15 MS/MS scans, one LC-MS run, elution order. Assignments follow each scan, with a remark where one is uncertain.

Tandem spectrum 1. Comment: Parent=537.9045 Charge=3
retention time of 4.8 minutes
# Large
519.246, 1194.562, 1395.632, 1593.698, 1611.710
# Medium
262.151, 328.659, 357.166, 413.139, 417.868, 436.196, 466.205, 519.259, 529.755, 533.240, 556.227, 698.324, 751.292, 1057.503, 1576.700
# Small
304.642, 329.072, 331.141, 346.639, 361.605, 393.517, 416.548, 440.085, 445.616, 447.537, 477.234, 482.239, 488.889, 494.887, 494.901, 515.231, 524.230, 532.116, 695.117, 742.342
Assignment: ESGSGHSSGLGHQESR
Certainty: 80%
Neutral mass: 1610.692 Da
Peak annotations:
ion	m/z
y2	262.151
y5^2	328.659
y6^2	357.166
y4	519.246
y14^2	698.324
y10	1057.503
y11	1194.562
y14	1395.632
prec	1611.710

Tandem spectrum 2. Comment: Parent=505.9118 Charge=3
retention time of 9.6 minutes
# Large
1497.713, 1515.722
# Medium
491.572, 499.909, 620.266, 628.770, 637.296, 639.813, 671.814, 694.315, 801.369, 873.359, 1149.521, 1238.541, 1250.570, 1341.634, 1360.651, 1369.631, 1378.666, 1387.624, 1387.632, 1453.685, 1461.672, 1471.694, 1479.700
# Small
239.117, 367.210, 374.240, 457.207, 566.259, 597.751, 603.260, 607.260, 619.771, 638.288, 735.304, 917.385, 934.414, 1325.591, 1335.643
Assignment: HTKPTQADPQGGIK with a calcium ion in place of two protons (+37.947 Da); the site is not settled
Certainty: 90%
Neutral mass: 1514.714 Da
Peak annotations:
ion	m/z
b2	239.117
b3	367.210
y4	374.240
prec-H2O^3	499.909
y11-H2O^2	566.259
b12-H2O^2	619.771
b12-NH3^2	620.266
b12^2	628.770
y7-NH3	735.304
b8	917.385
y11	1149.521
b12-H2O	1238.541
y13-H2O	1360.651
b13	1369.631
y13	1378.666
prec	1515.722

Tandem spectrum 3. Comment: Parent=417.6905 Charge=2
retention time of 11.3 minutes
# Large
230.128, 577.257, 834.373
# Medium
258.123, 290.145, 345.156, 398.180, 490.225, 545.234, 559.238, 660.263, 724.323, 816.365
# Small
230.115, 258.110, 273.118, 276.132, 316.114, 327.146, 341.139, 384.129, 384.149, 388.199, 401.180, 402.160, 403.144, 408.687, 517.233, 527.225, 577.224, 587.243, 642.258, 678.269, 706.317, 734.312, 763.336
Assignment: unknown
Neutral mass: 833.366 Da

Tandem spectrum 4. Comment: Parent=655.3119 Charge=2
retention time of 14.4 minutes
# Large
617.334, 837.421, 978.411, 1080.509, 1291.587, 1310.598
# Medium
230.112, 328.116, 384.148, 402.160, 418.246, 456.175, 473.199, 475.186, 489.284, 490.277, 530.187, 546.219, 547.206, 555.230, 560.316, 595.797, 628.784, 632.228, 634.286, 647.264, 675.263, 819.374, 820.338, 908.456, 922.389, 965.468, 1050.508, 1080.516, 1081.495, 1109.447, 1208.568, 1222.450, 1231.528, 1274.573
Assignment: TQN(+0.98)GAGYGAAGVSR
Certainty: 99%
Modifications: deamidation on N3 | Precursor error: +2.6 ppm | Intensity explained: 51% | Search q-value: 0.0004 | Neutral mass: 1308.609 Da
Peak annotations:
ion	m/z
b2	230.112
b3-NH3	328.116
b4-H2O	384.148
b4	402.160
y4	418.246
b5-NH3	456.175
b5	473.199
y5	489.284
y6	560.316
y7	617.334
b7-H2O	675.263
y9	837.421
y10	908.456
y11	965.468
y12	1080.509
y13	1208.568

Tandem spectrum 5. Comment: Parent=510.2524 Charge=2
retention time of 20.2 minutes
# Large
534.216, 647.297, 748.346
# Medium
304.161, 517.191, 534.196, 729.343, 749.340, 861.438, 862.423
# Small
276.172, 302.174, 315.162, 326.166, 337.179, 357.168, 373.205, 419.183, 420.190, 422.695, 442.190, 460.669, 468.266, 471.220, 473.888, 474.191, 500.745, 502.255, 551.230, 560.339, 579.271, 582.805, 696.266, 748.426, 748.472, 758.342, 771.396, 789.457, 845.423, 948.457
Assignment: ASITIDDER
Certainty: 99%
Modifications: none | Precursor error: -2.8 ppm | Intensity explained: 66% | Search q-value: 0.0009 | Neutral mass: 1018.490 Da | Cleavage: one end was not made by the enzyme
Peak annotations:
ion	m/z
y2	304.161
b4	373.205
y3	419.183
y4-NH3	517.191
y4	534.216
y5	647.297
y6	748.346
y7	861.438
y8	948.457

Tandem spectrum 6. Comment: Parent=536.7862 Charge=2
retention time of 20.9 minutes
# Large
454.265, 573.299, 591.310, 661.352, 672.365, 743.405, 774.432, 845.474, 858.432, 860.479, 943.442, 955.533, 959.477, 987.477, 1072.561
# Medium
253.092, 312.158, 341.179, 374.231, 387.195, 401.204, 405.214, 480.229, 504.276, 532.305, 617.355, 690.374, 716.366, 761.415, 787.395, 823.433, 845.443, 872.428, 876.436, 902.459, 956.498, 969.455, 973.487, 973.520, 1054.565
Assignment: unassigned
Neutral mass: 1071.558 Da

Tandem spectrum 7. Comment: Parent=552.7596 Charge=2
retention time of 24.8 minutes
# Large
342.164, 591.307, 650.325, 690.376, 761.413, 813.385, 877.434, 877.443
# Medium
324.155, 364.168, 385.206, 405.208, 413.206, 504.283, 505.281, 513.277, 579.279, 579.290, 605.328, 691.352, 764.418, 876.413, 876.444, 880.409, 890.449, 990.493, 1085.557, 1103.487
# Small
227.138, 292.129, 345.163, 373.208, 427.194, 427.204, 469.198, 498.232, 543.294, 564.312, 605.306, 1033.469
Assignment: AGYYAEFQR
Certainty: 99%
Modifications: none | Precursor error: +0.9 ppm | Intensity explained: 19% | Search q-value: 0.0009 | Neutral mass: 1103.505 Da | Cleavage: one end was not made by the enzyme
Peak annotations:
ion	m/z
b3	292.129
y4	579.290
y5	650.325
y6	813.385
y8	1033.469

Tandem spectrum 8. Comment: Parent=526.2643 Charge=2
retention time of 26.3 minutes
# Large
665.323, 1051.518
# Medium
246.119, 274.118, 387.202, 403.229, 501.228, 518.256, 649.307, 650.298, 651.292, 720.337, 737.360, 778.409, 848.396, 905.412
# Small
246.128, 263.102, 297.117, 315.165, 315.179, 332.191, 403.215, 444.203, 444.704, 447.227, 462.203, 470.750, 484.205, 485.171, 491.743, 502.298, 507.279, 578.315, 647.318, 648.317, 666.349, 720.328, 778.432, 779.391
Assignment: no peptide assigned
Neutral mass: 1050.514 Da

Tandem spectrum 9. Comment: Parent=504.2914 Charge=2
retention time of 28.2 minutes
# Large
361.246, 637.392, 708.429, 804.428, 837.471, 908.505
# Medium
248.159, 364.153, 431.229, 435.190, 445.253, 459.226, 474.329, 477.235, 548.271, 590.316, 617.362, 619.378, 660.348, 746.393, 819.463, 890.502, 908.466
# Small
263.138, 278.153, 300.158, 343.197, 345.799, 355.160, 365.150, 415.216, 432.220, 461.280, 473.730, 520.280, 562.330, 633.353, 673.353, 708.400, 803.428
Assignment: VAEAYILTK
Certainty: 99%
Modifications: none | Precursor error: -1.6 ppm | Intensity explained: 71% | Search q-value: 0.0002 | Neutral mass: 1006.568 Da | Cleavage: one end was not made by the enzyme
Peak annotations:
ion	m/z
y2	248.159
b3	300.158
y3	361.246
internal EAY	364.153
internal AEAY	435.190
y4	474.329
internal EAYI	477.235
y5-H2O	619.378
y5	637.392
y6	708.429
y7-H2O	819.463
y7	837.471
y8-H2O	890.502
y8	908.505

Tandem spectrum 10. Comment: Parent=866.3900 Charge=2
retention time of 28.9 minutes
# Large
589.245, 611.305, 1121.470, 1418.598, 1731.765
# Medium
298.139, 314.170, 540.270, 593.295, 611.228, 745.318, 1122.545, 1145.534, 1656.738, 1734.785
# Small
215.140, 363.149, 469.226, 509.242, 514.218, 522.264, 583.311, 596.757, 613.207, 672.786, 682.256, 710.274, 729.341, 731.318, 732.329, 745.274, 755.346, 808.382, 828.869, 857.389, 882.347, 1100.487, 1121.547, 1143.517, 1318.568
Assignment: ELAPEAPAAEAAPESAEG plus a sodium ion in place of a proton (+21.982 Da), site not determined
Certainty: 40%
Neutral mass: 1730.765 Da
Peak annotations:
ion	m/z
a2	215.140
internal APE	298.139
b3	314.170
y4	363.149
b5-H2O	522.264
b5	540.270
a6	583.311
y6	589.245
b6-H2O	593.295
b6	611.305
y8	731.318
prec-H2O^2	857.389
y9	882.347
y12	1121.470
b12	1143.517
y15	1418.598
b17	1656.738
prec	1731.765

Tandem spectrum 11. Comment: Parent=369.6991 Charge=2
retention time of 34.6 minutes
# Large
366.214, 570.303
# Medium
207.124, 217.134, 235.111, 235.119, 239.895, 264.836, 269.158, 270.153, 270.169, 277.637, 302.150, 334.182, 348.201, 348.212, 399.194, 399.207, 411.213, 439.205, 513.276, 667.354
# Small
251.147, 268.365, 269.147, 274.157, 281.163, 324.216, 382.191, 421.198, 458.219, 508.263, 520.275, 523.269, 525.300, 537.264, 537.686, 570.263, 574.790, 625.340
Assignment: APGFPHL
Certainty: 99%
Modifications: none | Precursor error: -3.3 ppm | Intensity explained: 62% | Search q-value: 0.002 | Neutral mass: 737.384 Da | Cleavage: one end was not made by the enzyme
Peak annotations:
ion	m/z
internal PH-CO	207.124
internal PH	235.119
y2	269.158
internal PGF	302.150
y6^2	334.182
y3-H2O	348.201
y3	366.214
internal GFPH	439.205
y4	513.276
y5	570.303
y6	667.354

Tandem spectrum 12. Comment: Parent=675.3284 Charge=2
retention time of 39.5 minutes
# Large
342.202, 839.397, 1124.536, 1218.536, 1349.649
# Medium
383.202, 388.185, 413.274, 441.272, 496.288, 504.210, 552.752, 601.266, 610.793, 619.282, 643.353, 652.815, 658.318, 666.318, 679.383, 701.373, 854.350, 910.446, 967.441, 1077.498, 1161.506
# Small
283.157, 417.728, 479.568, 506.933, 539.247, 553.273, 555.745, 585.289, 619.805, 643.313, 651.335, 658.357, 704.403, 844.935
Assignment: GSKDDFGFIHNL
Certainty: 99%
Modifications: none | Precursor error: +0.8 ppm | Intensity explained: 47% | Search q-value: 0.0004 | Neutral mass: 1348.642 Da | Cleavage: one end was not made by the enzyme
Peak annotations:
ion	m/z
y3	383.202
b4	388.185
y4	496.288
y9^2	539.247
b10^2	552.752
b11-NH3^2	601.266
y5	643.353
prec-H2O^2	666.318
b8	854.350
b9	967.441
y9	1077.498
b11	1218.536
prec	1349.649

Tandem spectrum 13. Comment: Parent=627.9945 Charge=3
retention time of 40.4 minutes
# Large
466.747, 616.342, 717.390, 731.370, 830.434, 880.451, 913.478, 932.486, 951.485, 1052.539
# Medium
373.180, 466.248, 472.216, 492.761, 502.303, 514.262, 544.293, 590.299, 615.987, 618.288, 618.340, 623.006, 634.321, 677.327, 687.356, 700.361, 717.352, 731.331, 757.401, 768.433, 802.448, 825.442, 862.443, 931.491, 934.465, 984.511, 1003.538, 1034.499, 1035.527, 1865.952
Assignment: AYT(-18.01)TAQLVTAYTNANLGK
Certainty: 20%
Lower-ranked matches: AYTT(-18.01)AQLVTAYTNANLGK - 20%
The fragments leave the site open.
Neutral mass: 1880.962 Da
Peak annotations (top candidate):
ion	m/z
b5-H2O	472.216
y5	502.303
y6	616.342
b6	618.288
y7-NH3	700.361
y7	717.390
b7	731.370
a8	802.448
b8	830.434
y8-H2O	862.443
y8	880.451
b9-H2O	913.478
b9	931.491
y9-NH3	934.465
y9	951.485
b10-H2O	984.511
y10-NH3	1035.527
y10	1052.539

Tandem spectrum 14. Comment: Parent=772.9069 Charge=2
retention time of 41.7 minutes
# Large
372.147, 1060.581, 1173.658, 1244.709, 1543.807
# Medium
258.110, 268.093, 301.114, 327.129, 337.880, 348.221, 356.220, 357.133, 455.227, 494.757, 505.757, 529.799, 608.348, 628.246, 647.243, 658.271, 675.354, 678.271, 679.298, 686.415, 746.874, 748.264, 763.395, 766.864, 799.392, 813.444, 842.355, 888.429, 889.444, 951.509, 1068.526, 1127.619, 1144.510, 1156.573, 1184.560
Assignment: NGEALDGT(-18.01)QYILIR
Certainty: 20%
Lower-ranked matches: NGEALD(-18.01)GTQYILIR - 15%
The fragments leave the site open.
Neutral mass: 1543.799 Da
Peak annotations (top candidate):
ion	m/z
internal GEA	258.110
b3	301.114
b4	372.147
y9	1060.581
b11	1144.510
y10	1173.658
y11	1244.709

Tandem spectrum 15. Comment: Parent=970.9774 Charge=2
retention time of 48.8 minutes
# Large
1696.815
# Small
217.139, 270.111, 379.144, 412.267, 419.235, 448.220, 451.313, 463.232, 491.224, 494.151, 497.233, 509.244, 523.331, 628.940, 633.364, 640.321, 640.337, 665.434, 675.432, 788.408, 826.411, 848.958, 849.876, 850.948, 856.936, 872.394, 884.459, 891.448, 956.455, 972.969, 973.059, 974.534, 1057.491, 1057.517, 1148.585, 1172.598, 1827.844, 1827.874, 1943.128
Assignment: LMPN(+0.98)GGSLITMTYLGSER
Certainty: 15%
Lower-ranked matches: IMPN(+0.98)GGSLITMTYLGSER - 15%
Leucine and isoleucine cannot be told apart here.
Neutral mass: 1939.940 Da
Peak annotations (top candidate):
ion	m/z
a2	217.139
internal PN(+0.98)G	270.111
y4	448.220
internal MTYL	509.244
b9	884.459
y8	956.455
y9	1057.491
y16	1696.815
y17	1827.874

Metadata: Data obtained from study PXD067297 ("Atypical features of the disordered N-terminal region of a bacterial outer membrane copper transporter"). The biological source of the sample is Caulobacter vibrioides NA1000. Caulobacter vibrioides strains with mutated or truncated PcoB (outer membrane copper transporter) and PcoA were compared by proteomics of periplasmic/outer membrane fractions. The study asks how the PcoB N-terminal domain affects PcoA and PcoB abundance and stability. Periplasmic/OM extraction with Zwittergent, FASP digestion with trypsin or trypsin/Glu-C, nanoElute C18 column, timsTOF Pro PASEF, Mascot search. Experimental condition: strain: NA1000; medium: PYE. Proteolysis: trypsin. The mass spectrometer was timsTOF Pro.